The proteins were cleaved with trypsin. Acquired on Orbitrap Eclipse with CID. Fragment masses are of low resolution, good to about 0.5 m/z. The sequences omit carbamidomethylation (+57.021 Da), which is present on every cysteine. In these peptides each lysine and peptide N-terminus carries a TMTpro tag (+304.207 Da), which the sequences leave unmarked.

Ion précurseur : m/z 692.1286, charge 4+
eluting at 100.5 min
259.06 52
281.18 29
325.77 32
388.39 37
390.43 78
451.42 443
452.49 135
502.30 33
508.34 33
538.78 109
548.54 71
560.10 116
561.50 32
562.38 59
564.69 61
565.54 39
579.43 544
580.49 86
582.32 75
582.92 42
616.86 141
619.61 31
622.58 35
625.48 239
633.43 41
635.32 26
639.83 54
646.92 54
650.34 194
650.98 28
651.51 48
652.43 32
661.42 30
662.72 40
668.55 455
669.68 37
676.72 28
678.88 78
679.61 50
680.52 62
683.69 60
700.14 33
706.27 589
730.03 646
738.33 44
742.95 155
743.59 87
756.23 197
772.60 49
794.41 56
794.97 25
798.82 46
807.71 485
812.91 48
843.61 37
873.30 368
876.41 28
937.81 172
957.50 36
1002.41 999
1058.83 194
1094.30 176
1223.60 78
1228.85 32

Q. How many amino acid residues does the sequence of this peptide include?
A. Peptide length = 15 residues.

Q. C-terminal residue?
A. K, lysine.

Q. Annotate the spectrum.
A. 451.42: y1, 579.43: y2, 650.34: y3, 742.95: b7++, 807.71: b8++, 873.30: b9++, 937.81: b10++, 1002.41: b11++, 1058.83: b12++, 1094.30: b13++, 561.50: y2-H2O, 562.38: y2-NH3, 580.49: y2 isotope

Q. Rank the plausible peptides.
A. FKDEDLQEMEELAQK (99%)